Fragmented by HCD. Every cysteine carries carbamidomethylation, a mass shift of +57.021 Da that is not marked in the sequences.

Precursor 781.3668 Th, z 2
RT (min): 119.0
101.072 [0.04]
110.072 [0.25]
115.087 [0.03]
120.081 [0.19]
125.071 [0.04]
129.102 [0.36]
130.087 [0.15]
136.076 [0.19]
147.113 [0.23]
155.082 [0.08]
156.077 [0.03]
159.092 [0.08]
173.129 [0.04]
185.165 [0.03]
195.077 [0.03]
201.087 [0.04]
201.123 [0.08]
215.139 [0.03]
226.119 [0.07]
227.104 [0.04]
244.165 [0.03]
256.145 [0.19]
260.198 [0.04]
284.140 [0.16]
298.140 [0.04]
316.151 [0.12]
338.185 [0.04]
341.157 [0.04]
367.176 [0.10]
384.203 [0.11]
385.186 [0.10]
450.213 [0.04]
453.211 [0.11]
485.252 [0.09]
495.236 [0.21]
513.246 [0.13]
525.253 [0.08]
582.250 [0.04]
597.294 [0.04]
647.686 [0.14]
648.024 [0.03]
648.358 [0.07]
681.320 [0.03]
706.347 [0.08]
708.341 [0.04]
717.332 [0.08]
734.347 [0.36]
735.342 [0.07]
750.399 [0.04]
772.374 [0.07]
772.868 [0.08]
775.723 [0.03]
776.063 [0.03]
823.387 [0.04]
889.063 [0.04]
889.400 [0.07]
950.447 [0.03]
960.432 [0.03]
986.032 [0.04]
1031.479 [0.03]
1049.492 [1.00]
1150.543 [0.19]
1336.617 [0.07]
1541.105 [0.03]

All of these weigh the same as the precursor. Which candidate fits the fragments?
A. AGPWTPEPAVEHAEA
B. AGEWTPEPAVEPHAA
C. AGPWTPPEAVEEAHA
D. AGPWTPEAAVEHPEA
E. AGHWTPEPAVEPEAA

D, that is, AGPWTPEAAVEHPEA. Matched ions (b and y): 8 for A, 1 for B, 7 for C, 12 for D and 1 for E.

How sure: 0.99
Fragment assignments: 316.15 is y3+; 453.21 is y4+; 582.25 is y5+; 681.32 is y6+; 823.39 is y8+; 1049.49 is y10+; 525.25 is y10++; 1150.54 is y11+; 1336.62 is y12+; 717.33 is y13++; 226.12 is b3+; 513.25 is b5+; 201.09 is y2-H2O+; 298.14 is y3-H2O+; 734.35 is y7-H2O+; 1031.48 is y10-H2O+; 708.34 is y13-H2O++; 495.24 is b5-H2O+; 101.07 is a2+; 485.25 is a5+; 155.08 is int GP; 227.10 is int PE; 256.15 is int PW-CO; 284.14 is int PW; 367.18 is int PWT-H2O; 385.19 is int PWT; 110.07 is immonium H; 159.09 is immonium W